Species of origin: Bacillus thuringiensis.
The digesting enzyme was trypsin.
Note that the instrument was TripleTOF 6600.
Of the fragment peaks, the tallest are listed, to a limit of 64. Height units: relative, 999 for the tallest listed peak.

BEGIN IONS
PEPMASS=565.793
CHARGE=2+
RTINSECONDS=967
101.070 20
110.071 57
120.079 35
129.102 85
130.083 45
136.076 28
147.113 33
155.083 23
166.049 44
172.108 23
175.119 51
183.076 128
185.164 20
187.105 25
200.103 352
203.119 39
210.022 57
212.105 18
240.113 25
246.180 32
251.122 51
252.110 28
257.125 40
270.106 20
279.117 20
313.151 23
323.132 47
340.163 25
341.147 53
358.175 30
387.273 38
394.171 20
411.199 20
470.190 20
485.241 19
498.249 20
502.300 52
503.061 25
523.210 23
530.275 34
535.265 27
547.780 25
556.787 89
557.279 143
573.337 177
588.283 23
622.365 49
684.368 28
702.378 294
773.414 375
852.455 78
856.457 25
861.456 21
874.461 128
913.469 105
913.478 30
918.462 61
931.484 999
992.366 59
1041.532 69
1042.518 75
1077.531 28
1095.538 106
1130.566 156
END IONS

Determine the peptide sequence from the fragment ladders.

The uncharged mass of the precursor at m/z 565.793 (2+) is 1129.571 Da.

Start at 19.018 (water plus a proton) and follow the y series from the C-terminus:
y1 175.119: +156.101 = R
y3 387.273: +212.154 = a mass that would fit L/I + V
y4 502.300: +115.027 = D
y5 573.337: +71.037 = A
y6 702.378: +129.041 = E
y7 773.414: +71.036 = A
y8 874.461: +101.047 = T
y9 931.484: +57.023 = G
From the final y ion to the full peptide (MH+): 199.09 = a mass that would fit A + Q

b ladder from the N-terminus, baseline proton = 1.007:
b2 200.103: +199.096 = a mass that would fit A + Q
b3 257.125: +57.022 = G
b4 358.175: +101.050 = T

Result: [199.096]GTAEAD[212.154]R, incomplete where a mass is shown.

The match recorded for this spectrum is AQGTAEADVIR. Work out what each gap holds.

199.096: AQ, 199.096 by calculation
212.154: VI, 212.152 by calculation
Peptide mass: 1129.573 Da (calculated).

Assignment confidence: 0.99
Fragment assignments:
175.119 → y1 +R
387.273 → y3 +VI
502.300 → y4 +D
573.337 → y5 +A
702.378 → y6 +E
773.414 → y7 +A
874.461 → y8 +T
931.484 → y9 +G
530.275 → y10^2 +Q
200.103 → b2 +AQ
257.125 → b3 +G
358.175 → b4 +T
684.368 → y6-H2O
856.457 → y8-H2O
913.478 → y9-H2O
1041.532 → y10-H2O
1042.518 → y10-NH3
183.076 → b2-NH3
340.163 → b4-H2O
341.147 → b4-NH3
411.199 → b5-H2O
172.108 → a2
556.787 → p-H2O^2
557.279 → p-NH3^2
101.070 → Q immonium